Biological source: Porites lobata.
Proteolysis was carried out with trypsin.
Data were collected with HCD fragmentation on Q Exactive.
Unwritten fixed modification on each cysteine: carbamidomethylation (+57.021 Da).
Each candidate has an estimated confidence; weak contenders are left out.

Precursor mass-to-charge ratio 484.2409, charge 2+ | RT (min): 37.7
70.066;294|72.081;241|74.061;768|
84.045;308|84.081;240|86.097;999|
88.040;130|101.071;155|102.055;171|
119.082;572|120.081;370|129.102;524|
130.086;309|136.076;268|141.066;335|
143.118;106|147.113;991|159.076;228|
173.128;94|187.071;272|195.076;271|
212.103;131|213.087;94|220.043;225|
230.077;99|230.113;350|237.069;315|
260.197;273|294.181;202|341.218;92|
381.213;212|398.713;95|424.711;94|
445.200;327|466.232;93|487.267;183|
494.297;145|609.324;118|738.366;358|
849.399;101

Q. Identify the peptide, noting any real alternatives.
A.
#1 TQEDLSFK [0.99]

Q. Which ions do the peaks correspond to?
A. {"74.061": "a(1)", "84.045": "imm E-H2O", "84.081": "imm K-NH3", "86.097": "imm L/I", "88.040": "imm D", "101.071": "imm Q", "102.055": "imm E", "120.081": "imm F", "129.102": "y(1)-H2O", "130.086": "y(1)-NH3", "147.113": "y(1)", "212.103": "b(2)-H2O", "213.087": "b(2)-NH3", "230.113": "b(2)", "294.181": "y(2)", "381.213": "y(3)", "424.711": "y(7)-H2O^2", "494.297": "y(4)", "609.324": "y(5)", "738.366": "y(6)", "849.399": "y(7)-NH3"}

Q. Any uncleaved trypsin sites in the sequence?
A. No, none.

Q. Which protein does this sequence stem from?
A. Tyrosine-protein kinase (PLOB_00013586, A0ABN8R7I2), residues 74 to 81.

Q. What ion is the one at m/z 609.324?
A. m/z 609.324 is labelled y(5), which refers to the last 5 residues (DLSFK), charge 1+.

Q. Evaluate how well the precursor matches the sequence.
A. Using the theoretical m/z of 484.2402, one obtains an error of +1.5 ppm.